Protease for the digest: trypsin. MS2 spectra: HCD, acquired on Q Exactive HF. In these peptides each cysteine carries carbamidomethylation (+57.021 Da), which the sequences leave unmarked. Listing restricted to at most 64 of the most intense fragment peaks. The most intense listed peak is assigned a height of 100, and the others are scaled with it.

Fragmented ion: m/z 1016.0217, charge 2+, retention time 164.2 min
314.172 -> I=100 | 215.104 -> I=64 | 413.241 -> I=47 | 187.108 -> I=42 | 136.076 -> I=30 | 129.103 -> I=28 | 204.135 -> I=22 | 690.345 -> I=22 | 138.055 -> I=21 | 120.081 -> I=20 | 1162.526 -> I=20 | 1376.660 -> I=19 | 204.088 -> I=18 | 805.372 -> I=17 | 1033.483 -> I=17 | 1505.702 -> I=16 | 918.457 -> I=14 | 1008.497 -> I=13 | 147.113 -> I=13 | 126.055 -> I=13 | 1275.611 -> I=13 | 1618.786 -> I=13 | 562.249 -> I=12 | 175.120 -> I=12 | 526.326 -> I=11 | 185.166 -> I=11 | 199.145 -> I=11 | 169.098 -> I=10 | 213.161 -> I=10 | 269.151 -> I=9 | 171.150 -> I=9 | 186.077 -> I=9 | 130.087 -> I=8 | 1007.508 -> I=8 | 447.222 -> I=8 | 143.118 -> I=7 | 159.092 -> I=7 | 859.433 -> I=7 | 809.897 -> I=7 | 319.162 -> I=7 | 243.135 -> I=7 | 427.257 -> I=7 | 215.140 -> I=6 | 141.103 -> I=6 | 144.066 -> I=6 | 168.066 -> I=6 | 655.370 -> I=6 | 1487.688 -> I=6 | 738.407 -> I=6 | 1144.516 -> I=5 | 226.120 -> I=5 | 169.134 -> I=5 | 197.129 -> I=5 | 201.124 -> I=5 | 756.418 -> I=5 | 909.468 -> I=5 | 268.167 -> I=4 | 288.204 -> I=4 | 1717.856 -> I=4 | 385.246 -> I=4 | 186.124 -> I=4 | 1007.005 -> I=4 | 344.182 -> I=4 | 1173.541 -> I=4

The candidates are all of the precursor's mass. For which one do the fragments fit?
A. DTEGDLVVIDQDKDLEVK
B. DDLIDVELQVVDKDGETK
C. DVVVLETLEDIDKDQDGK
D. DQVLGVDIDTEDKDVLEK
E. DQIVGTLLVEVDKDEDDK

Candidate C: DVVVLETLEDIDKDQDGK. How many b and y ions does each candidate match? 1 for A, 1 for B, 23 for C, 1 for D and 1 for E.

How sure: 99%
Fragment annotation: y1-H2O = 129.103, y1-NH3 = 130.087, y1 = 147.113, int(VV-CO) = 171.150, int(VL-CO) = 185.166, y2-H2O = 186.124, a2 = 187.108, int(TL-H2O) = 197.129, int(VV) = 199.145, y2 = 204.135, int(VL) = 213.161, b2 = 215.104, int(TL) = 215.140, int(LE) = 243.135, b3 = 314.172, y3 = 319.162, int(LET) = 344.182, a4 = 385.246, b4 = 413.241, y4 = 447.222, b5 = 526.326, y5 = 562.249, b6 = 655.370, y6 = 690.345, b7-H2O = 738.407, b7 = 756.418, y7 = 805.372, y14 2+ = 809.897, y15 2+ = 859.433, y8 = 918.457, prec-H2O 2+ = 1007.005, prec-NH3 2+ = 1007.508, y9 = 1033.483, y10-H2O = 1144.516, y10 = 1162.526, y11 = 1275.611, y12 = 1376.660, y13-H2O = 1487.688, y13 = 1505.702, y14 = 1618.786, y15 = 1717.856